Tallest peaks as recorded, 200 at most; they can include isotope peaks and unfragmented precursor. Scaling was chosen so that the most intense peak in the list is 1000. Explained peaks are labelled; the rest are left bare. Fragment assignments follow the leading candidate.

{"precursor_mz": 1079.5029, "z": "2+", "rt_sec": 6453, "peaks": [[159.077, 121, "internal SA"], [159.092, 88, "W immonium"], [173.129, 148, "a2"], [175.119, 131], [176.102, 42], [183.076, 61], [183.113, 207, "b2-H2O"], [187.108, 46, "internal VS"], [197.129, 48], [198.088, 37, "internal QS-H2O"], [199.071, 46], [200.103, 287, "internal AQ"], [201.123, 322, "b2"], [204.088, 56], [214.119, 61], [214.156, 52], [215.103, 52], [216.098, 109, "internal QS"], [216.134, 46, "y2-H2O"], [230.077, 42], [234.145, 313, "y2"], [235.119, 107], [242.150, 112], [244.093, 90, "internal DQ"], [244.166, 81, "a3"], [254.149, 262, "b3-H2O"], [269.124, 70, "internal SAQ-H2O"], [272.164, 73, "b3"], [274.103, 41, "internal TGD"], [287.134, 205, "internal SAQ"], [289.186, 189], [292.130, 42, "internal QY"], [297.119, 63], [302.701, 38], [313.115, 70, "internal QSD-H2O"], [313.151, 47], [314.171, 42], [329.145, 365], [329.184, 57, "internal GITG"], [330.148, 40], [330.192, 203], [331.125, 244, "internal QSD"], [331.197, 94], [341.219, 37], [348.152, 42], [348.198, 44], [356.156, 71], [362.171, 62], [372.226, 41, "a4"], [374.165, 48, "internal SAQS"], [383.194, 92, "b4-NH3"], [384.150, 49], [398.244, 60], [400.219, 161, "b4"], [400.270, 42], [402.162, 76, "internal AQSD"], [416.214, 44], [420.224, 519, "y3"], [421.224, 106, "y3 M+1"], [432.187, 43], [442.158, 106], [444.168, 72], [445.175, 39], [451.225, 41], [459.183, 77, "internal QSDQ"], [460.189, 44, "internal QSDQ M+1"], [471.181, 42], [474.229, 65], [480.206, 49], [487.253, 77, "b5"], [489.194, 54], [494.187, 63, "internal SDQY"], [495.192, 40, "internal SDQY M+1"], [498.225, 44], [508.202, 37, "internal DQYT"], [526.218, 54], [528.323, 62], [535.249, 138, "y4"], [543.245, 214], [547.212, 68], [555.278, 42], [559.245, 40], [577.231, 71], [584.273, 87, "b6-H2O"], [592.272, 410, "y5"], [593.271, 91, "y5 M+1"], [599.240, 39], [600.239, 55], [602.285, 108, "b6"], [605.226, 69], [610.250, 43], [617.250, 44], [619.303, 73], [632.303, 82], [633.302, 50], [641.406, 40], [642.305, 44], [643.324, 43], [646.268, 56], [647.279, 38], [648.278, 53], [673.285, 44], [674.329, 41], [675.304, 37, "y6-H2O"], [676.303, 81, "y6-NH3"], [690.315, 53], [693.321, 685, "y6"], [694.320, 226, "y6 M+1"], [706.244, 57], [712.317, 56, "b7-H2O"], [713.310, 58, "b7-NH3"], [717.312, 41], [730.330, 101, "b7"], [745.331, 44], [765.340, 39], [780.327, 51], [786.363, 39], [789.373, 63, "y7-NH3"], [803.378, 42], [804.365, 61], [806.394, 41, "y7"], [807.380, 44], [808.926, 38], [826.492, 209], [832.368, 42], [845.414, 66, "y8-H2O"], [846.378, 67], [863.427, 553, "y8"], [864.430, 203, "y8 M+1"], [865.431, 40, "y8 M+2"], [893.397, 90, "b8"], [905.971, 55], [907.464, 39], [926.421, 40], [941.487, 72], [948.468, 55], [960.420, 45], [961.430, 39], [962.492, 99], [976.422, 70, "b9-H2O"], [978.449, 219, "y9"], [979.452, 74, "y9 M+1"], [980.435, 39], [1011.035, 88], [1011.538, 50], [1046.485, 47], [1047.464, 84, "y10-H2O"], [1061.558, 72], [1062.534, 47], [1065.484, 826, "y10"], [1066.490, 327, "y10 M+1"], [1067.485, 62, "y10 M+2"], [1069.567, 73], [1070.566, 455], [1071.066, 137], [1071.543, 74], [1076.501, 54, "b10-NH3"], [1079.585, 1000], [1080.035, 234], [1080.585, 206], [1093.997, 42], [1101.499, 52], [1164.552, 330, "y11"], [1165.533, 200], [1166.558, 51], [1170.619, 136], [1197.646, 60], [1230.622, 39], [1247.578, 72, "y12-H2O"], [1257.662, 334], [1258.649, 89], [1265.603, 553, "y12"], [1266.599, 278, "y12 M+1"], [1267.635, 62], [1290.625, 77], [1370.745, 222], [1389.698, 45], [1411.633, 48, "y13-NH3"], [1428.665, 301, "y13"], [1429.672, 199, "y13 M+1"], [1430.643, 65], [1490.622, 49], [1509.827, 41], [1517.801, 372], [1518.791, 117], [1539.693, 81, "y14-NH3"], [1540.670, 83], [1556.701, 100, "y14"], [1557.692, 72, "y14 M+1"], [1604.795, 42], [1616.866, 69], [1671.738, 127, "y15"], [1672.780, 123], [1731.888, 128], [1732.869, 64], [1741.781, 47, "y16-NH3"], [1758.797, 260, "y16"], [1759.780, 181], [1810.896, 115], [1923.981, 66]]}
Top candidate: LSAQSDQYTVSDGITGDWSK (prob. 99%)
Modified residues: none; Monoisotopic mass: 2156.9862 Da; Precursor error: +2.3 ppm; Share of listed intensity explained: 52%; Backbone bonds with an ion: 17 of 19; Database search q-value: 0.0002; Source protein: Secreted protein (CELE_T27E7.1, O45855); Location: 113-132; Observed mass: 2156.991 Da

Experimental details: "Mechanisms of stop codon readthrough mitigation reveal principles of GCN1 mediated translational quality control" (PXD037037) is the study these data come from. Species in the dataset: Caenorhabditis elegans and Homo sapiens. The sample was digested using trypsin. Data were collected with HCD fragmentation on Q Exactive HF.